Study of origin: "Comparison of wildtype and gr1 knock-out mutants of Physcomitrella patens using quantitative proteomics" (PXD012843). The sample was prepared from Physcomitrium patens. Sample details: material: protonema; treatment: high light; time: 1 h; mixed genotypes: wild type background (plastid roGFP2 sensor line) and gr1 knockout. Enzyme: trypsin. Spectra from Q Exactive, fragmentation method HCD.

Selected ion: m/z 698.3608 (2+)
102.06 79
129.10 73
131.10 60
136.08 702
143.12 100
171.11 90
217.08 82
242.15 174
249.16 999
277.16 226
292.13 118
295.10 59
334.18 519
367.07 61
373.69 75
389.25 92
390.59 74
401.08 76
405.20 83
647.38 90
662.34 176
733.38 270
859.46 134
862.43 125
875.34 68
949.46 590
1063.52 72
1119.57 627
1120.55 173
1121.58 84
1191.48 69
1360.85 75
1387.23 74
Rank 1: YIGLSEASADTIR (prob. 0.90) or YLGLSEASASEIR (prob. 0.10)
The fragments do not clearly separate these candidates.
PTMs: none; Calculated monoisotopic mass: 1394.7042 Da; Precursor mass error: +2.1 ppm; Intensity explained: 73%; Bond coverage: 7 of 12; Precursor neutral mass: 1394.707 Da; Residues whose order the peaks leave open: Y1-I2, S8-D10, T11-R13
Annotation, taking the likeliest candidate: immonium E = 102.06, immonium Y = 136.08, int(IG-CO) = 143.12, int(IG) = 171.11, int(SE) = 217.08, a2 = 249.16, b2 = 277.16, b3 = 334.18, y3 = 389.25, y6 = 662.34, y7 = 733.38, y8 = 862.43, y9 = 949.46, y11 = 1119.57